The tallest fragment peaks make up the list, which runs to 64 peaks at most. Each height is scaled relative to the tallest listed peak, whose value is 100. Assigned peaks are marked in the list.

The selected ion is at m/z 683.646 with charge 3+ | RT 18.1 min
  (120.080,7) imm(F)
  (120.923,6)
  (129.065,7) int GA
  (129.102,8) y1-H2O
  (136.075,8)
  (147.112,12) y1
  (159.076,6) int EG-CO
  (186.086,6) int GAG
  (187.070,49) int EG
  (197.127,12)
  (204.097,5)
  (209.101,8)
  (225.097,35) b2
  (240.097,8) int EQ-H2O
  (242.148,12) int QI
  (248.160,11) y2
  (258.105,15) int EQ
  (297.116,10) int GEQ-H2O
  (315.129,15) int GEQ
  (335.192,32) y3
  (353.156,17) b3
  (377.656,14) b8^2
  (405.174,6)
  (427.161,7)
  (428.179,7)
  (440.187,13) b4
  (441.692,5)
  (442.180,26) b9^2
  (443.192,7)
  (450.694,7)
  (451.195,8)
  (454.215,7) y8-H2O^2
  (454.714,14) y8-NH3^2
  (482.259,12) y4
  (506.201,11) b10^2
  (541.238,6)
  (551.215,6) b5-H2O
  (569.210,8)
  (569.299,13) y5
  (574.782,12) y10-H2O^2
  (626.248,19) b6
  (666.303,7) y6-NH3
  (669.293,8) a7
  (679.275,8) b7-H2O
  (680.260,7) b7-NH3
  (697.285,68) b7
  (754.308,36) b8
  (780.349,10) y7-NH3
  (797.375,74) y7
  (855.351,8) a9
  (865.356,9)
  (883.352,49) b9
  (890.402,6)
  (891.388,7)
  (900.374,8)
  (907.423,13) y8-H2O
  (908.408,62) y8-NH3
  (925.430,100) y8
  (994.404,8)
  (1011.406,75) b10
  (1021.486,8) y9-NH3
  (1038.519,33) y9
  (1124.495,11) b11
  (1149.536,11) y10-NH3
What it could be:
1. SHQSEGAGEQIQNNSFSTK	99%
Mods: none
Theoretical neutral mass: 2047.9195 Da
Protein match: Spindle-defective protein 5 (spd-5, P91349)
Location: 516-534
Order not shown by the fragments: S1-H2, E5-G6

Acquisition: This sample is of Caenorhabditis elegans origin. Sample details: material: embryos; treatment: heat stress (26 °C); extract: GFP-Trap immunoprecipitation. Proteins were subjected to digestion with trypsin. The instrument in this experiment was Orbitrap Exploris 480; ions were fragmented by HCD.